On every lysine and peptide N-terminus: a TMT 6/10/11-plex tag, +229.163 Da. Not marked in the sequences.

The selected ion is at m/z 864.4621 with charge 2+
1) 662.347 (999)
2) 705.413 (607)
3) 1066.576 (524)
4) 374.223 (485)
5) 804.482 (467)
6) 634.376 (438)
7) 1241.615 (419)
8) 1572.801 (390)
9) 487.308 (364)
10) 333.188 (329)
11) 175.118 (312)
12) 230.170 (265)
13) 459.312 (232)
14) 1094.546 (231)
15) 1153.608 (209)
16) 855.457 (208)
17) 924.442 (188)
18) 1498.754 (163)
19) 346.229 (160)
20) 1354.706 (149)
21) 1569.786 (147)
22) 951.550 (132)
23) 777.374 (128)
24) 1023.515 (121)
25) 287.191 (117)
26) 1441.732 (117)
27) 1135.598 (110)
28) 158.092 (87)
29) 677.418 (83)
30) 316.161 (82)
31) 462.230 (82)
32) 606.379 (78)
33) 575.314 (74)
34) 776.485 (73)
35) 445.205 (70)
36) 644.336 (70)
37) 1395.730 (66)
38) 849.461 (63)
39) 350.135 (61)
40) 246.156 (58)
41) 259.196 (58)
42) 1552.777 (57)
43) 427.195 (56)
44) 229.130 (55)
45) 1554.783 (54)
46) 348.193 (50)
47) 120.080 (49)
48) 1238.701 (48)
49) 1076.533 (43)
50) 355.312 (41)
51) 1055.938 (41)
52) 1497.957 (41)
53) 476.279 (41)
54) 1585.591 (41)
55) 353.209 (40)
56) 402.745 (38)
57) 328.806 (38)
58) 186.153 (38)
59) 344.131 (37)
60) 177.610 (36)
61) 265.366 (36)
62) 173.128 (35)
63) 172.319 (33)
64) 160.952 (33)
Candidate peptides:
- GSIFAVFDSIESAR, 99%
PTMs: only the fixed ones | Molecular formula: C75[13C]4H123N18[15N]O24 | Calculated mass: 1726.9093 Da | Bond coverage: 13 of 13 | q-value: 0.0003 | Protein match: La ribonucleoprotein (SSB, A0A8C0TUD6) | Position in protein: 152-165 | Species: Canis lupus | Observed mass: 1726.910 Da | Order not fixed by the main ion series: none
Peak assignments: 120.080 is imm(F), 158.092 is y1-NH3, 175.118 is y1, 229.130 is y2-NH3, 230.170 is intact tag, 246.156 is y2, 259.196 is a1, 287.191 is b1, 316.161 is y3-NH3, 333.188 is y3, 346.229 is a2, 348.193 is SIF internal, 350.135 is FDS internal, 374.223 is b2, 445.205 is y4-NH3, 459.312 is a3, 462.230 is y4, 487.308 is b3, 575.314 is y5, 606.379 is a4, 634.376 is b4, 644.336 is y6-H2O, 662.347 is y6, 677.418 is a5, 705.413 is b5, 776.485 is a6, 777.374 is y7, 804.482 is b6, 855.457 is prec-H2O 2+, 924.442 is y8, 951.550 is b7, 1023.515 is y9, 1066.576 is b8, 1076.533 is y10-H2O, 1094.546 is y10, 1135.598 is b9-H2O, 1153.608 is b9, 1241.615 is y11, 1354.706 is y12, 1395.730 is b11, 1441.732 is y13

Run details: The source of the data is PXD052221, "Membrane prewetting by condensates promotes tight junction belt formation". Sample origin: Canis lupus familiaris. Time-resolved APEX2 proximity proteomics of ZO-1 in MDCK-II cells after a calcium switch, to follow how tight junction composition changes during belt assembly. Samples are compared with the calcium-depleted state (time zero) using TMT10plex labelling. Sample details: strain: MDCK-II. Proteins were digested with trypsin. Source instrument: Orbitrap Fusion Lumos.